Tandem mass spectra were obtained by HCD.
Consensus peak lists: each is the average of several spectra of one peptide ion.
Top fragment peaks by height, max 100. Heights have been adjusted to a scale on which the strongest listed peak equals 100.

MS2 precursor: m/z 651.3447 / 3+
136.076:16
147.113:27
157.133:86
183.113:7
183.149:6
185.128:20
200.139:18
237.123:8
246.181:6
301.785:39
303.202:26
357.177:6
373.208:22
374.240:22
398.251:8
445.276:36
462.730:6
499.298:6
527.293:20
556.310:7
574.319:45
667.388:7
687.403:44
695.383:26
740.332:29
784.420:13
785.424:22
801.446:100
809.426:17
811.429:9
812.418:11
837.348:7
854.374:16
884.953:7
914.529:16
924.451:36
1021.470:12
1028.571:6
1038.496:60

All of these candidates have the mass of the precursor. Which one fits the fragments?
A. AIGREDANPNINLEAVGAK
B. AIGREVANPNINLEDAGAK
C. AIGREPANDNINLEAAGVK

Selected: C, AIGREPANDNINLEAAGVK.

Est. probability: 99%
Identified fragments: 147.113: y1 | 157.133: a2 | 185.128: b2 | 246.181: y2 | 303.202: y3 | 357.177: internal NLE | 374.240: y4 | 398.251: b4 | 445.276: y5 | 462.730: b9^2 | 499.298: a5 | 527.293: b5 | 556.310: y6-H2O | 574.319: y6 | 667.388: a7 | 687.403: y7 | 695.383: b7 | 784.420: y8-NH3 | 801.446: y8 | 809.426: b8 | 914.529: y9 | 924.451: b9 | 1021.470: b10-NH3 | 1028.571: y10 | 1038.496: b10